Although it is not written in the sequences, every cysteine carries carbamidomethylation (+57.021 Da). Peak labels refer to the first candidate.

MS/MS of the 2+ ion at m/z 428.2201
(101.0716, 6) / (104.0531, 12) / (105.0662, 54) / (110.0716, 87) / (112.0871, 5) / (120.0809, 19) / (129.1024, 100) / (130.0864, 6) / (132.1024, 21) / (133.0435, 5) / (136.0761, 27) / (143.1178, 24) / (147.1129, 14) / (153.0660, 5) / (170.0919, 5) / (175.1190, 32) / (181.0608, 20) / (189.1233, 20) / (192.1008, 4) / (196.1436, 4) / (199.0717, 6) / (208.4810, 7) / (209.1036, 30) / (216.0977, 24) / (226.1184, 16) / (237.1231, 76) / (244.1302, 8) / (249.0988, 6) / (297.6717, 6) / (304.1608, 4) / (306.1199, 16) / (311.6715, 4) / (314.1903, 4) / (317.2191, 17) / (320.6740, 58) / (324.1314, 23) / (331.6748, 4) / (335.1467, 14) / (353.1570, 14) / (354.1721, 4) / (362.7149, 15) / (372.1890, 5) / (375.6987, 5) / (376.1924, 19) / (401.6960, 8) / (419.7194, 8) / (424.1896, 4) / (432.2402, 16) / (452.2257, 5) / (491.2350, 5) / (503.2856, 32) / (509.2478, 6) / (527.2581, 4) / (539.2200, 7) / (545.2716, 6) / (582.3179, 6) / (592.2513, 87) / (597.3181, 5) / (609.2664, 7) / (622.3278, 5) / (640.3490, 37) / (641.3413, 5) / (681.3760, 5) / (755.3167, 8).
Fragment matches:
110.0716 → immonium H
320.6740 → y6++
640.3490 → y6
503.2856 → y5
216.0977 → b2
324.1314 → HAD internal
132.1024 → y1
189.1233 → y2
376.1924 → y7-NH3++
317.2191 → y3
432.2402 → y4
335.1467 → b3-H2O
353.1570 → b3
539.2200 → b5
101.0716 → immonium Q
199.0717 → b2-NH3
452.2257 → HADK internal
372.1890 → ADKG internal
622.3278 → y6-H2O
375.6987 → y7-H2O++
424.1896 → b4
311.6715 → y6-H2O++
Interpretation: SQHADKGL
Certainty: very strong
Could also be: n/a
Calculated monoisotopic mass: 854.4246 Da
Explained intensity: 38%
Bonds covered: 6 of 7
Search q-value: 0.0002
Protein match: Thioredoxin-related transmembrane protein 4 (TMX4, Q9H1E5)
Residues: 342-349

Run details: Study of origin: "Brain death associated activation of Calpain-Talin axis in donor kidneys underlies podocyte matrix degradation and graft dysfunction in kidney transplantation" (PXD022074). The sample material stems from Homo sapiens. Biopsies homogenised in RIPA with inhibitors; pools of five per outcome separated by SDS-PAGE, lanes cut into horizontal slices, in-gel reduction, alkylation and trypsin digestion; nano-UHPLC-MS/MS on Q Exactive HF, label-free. Experimental condition: run type: fraction series; material: kidney cortex biopsy, pooled; fraction: gel slice 15. Proteolytic enzyme: trypsin. Instrument used: Q Exactive HF.